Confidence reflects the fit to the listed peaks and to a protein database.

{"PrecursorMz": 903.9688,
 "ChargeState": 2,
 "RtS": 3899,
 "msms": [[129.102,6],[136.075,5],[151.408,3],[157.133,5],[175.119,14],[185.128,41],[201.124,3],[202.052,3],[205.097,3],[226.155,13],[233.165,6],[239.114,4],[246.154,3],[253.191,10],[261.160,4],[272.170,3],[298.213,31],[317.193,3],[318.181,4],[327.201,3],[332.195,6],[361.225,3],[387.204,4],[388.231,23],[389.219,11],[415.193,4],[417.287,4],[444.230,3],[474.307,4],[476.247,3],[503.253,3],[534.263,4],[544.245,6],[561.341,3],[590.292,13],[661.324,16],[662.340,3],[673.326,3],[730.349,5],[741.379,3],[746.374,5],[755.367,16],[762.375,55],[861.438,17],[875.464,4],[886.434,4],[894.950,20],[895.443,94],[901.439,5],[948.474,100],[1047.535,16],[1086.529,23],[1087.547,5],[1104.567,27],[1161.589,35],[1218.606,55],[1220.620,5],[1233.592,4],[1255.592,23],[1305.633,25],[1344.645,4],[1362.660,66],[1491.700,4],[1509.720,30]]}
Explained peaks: 948.474 is y10, 895.443 is parent-NH3²⁺, 1362.660 is y16, 1218.606 is y14, 762.375 is y8, 185.128 is b2, 1161.589 is y13, 298.213 is b3, 1509.720 is y17, 1104.567 is y12, 1305.633 is y15, 388.231 is y4, 894.950 is parent-H2O²⁺, 861.438 is y9, 1047.535 is y11, 661.324 is y7, 755.367 is y17²⁺, 175.119 is y1, 590.292 is y6, 389.219 is internal AIFG, 233.165 is internal IF-CO, 332.195 is internal AIF, 157.133 is a2, 1087.547 is y12-NH3, 746.374 is y17-H2O²⁺, 261.160 is internal IF, 1344.645 is y16-H2O, 1491.700 is y17-H2O, 318.181 is internal IFG, 673.326 is y16-NH3²⁺, 205.097 is internal FG, 246.154 is y2, 317.193 is y3, 503.253 is y5, 201.124 is internal VT
Best candidate: LAIFGSGGGVSVTASDAAAR
Confidence in the match: 99%
Also possible: none
Formula: C77H127N23O27
Mass error: -2.3 ppm
Bond coverage: 18 of 19
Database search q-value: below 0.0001
Species: Paracoccus denitrificans

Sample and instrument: The biological source of the sample is Paracoccus denitrificans SD1. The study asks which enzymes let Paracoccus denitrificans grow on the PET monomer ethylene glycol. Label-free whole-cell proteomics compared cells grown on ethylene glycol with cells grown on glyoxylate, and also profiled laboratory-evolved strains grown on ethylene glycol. Recorded for this sample: material: cells. The proteins were cleaved with trypsin. Acquisition: HCD on Orbitrap Exploris 480.